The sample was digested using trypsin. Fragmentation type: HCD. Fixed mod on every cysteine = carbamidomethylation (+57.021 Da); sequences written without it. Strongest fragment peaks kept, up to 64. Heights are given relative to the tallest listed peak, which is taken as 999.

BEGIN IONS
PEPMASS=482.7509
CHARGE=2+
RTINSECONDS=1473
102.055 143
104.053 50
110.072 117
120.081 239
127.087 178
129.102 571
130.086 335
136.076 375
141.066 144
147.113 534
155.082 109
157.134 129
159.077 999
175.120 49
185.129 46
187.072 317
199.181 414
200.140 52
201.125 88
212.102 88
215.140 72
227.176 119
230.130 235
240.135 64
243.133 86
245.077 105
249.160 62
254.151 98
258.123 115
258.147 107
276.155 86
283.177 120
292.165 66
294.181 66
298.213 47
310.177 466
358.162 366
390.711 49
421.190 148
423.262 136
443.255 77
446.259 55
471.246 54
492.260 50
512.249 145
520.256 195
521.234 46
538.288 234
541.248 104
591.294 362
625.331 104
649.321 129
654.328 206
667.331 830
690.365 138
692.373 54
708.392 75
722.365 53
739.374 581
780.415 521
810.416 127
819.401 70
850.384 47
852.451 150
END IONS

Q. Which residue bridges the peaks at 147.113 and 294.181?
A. Gap 147.068: phenylalanine (F), residue mass 147.068.

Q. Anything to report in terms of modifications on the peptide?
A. No, none.

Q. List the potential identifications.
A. GPGVISCFK
Confidence: 99%

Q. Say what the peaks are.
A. 129.102 (y1-18); 147.113 (y1); 130.086 (y1-17); 120.081 (imm. F); 654.328 (y5); 127.087 (a2); 810.416 (y7); 155.082 (b2); 541.248 (y4); 212.102 (b3); 294.181 (y2)